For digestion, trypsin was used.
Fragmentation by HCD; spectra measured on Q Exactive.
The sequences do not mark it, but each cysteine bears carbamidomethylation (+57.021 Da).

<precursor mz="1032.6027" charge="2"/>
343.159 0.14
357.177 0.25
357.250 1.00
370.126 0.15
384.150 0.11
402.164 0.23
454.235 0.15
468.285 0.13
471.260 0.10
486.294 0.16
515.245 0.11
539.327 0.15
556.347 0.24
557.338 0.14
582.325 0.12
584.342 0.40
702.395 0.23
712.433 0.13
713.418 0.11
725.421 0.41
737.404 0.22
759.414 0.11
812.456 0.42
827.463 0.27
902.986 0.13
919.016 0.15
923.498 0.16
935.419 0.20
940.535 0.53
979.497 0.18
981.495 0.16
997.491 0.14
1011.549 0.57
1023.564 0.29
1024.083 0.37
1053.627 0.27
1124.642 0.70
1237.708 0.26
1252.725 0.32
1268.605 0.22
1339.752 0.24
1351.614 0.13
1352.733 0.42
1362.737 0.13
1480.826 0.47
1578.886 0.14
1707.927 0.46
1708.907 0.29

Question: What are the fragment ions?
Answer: y3 +PLK at 357.250, y4 +E at 486.294, y5 +A at 557.338, y7 +PA at 725.421, y8 +S at 812.456, y10 +AQ at 1011.549, y11 +L at 1124.642, y12 +I at 1237.708, y13 +D at 1352.733, y14 +K at 1480.826, y17(2+) +NEI at 919.016, b4 at 471.260, b5 +I at 584.342, b6 +K at 712.433, b7 +D at 827.463, b8 +I at 940.535, b9 +L at 1053.627, b11 +AQ at 1252.725, b12 +S at 1339.752, b15 +PAA at 1578.886, b16 +E at 1707.927, b17(2+) +P at 902.986, y4-18 at 468.285, y5-18 at 539.327, y9-17 at 923.498, b4-17 at 454.235, a5 at 556.347, precursor-18(2+) at 1023.564, precursor-17(2+) at 1024.083, internal-VNE at 343.159, internal-NEI at 357.177

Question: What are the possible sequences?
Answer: KVNEIKDILAQSPAAEPLK, 90%

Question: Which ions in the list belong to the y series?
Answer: y3, y4, y5, y7, y8, y10, y11, y12, y13, y14 and y17.

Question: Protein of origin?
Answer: Laminin subunit beta-1 (Lamb1, P02469), residues 1226 to 1244.

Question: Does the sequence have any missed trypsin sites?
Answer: 2, namely after K1 and K6.